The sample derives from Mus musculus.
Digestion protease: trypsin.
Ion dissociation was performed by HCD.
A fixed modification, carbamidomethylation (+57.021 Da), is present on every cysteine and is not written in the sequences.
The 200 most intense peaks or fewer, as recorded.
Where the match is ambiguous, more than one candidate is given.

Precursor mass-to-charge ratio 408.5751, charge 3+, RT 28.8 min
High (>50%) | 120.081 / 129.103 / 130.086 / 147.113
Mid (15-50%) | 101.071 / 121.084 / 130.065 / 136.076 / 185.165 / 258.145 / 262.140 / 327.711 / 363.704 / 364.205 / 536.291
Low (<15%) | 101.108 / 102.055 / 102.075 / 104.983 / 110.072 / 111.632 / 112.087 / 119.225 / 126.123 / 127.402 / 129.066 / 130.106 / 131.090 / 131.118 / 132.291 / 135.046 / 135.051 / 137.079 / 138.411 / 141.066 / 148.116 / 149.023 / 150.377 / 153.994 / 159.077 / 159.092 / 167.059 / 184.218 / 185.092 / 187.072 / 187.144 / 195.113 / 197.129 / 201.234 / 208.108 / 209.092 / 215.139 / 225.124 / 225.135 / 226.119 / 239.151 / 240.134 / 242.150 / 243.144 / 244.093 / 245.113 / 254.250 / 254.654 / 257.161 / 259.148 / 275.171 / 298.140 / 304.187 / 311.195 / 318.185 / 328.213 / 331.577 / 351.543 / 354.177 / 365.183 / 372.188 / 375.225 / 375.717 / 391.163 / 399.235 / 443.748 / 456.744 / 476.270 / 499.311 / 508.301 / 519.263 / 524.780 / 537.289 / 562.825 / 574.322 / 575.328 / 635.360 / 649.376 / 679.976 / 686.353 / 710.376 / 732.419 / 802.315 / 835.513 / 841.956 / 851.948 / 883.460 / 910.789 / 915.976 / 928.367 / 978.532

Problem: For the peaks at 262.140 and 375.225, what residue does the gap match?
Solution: Difference 113.085, in line with leucine or isoleucine (L/I) (residue mass 113.084).

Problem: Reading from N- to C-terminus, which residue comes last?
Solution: That is lysine (K).

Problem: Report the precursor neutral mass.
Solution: Applying (m/z − 1.00728) × 3 yields 1222.703 Da.

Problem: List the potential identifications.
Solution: VLERHITLDK
Estimated probability: 0.99

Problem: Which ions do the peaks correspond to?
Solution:
101.108 imm K
102.055 imm E
110.072 imm H
112.087 imm R-NH3
129.103 y1-H2O
130.086 y1-NH3
130.106 y1-H2O isotope
131.090 y1-NH3 isotope
147.113 y1
148.116 y1 isotope
185.165 a2
245.113 y2-NH3
262.140 y2
318.185 b5²⁺
375.225 y3
399.235 internal LER
476.270 y4
508.301 internal RHIT
536.291 internal LERH
562.825 y9²⁺
635.360 b5